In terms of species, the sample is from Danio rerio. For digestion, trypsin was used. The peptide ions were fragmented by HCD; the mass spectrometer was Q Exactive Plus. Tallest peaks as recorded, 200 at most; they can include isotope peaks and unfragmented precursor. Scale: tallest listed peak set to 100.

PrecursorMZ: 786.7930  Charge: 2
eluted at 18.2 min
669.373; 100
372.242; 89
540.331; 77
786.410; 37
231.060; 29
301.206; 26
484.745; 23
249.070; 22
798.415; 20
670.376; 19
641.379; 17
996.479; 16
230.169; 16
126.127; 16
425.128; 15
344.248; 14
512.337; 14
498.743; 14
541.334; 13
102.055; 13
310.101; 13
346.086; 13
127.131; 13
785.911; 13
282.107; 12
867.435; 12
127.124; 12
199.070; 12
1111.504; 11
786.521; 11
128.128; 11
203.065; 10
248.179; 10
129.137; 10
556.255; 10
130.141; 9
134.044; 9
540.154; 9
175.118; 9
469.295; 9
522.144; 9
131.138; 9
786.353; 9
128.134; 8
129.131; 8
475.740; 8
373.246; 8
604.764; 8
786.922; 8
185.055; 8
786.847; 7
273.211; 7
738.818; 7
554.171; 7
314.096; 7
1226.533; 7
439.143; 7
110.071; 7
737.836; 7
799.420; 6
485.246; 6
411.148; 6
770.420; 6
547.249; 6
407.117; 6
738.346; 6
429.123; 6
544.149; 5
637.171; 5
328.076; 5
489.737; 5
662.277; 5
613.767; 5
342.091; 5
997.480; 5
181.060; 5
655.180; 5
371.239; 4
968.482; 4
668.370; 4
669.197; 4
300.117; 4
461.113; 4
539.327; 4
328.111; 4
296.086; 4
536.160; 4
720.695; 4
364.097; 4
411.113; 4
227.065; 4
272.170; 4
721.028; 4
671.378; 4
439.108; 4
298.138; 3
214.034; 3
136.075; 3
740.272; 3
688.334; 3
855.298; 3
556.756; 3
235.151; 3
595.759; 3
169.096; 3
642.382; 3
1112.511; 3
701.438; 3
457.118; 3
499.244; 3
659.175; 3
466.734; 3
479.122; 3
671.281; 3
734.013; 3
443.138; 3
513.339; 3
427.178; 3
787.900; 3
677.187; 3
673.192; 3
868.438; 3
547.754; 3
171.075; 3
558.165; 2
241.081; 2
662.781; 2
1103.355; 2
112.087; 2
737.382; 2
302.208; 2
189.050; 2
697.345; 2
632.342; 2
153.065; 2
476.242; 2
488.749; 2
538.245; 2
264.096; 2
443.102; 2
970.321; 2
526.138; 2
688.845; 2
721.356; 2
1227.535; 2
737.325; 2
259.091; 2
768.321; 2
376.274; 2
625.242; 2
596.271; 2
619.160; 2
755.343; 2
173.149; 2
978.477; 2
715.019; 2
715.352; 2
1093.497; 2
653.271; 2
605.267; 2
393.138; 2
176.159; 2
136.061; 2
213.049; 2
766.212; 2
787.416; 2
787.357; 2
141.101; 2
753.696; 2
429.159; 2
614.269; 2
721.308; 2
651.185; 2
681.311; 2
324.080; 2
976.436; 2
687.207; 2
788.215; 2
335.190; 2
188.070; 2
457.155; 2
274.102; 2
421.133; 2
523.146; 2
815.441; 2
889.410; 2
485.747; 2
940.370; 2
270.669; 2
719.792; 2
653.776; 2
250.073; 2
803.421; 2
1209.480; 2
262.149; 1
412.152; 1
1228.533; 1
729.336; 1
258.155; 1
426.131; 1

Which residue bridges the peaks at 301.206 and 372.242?
They sit 71.036 apart, and that matches alanine (A) (residue mass 71.037).

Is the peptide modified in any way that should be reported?
Yes. Modification list: a TMT 6/10/11-plex tag on the N-terminus and phosphorylation on S7.

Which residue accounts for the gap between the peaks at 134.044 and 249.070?
The observed gap, 115.026, agrees with the residue mass of aspartate (D), 115.027.

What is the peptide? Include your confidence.
  [TMT6plex]-AAPAEES[Phospho]EDDDD (prob. 99%)

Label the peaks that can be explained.
b5 669.37; b2 372.24; b4 540.33; y2-H2O 231.06; b1 301.21; y2 249.07; b6 798.42; b5 isotope 670.38; a5 641.38; b8-H3PO4 996.48; cleaved tag 230.17; tag reporter 126.13; a2 344.25; a4 512.34; b4 isotope 541.33; E immonium 102.06; y3-H2O 346.09; tag reporter 127.13; b7-H3PO4 867.44; tag reporter 127.12; b9-H3PO4 1111.50; tag reporter 128.13; tag reporter 129.14; tag reporter 130.14; y1 134.04; b3 469.30; tag reporter 131.14; tag reporter 128.13; tag reporter 129.13; b2 isotope 373.25; a1 273.21; b10-H3PO4 1226.53; b6 isotope 799.42; a6 770.42; b8-H3PO4 isotope 997.48; y4-H2O 461.11; y3 364.10; b5 2nd isotope 671.38; int. PAE 298.14; int. AP 169.10; a5 isotope 642.38; b9-H3PO4 isotope 1112.51; y4 479.12; a4 isotope 513.34; int. PAEE 427.18; y6-H3PO4 677.19; b7-H3PO4 isotope 868.44; int. EE-H2O 241.08; y10-H3PO4 1103.36; b1 isotope 302.21; b10-H3PO4 isotope 1227.54; int. EE 259.09; int. AP-CO 141.10; y2 isotope 250.07; b9 1209.48; b10-H3PO4 2nd isotope 1228.53

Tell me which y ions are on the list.
y1, y2, y3 and y4.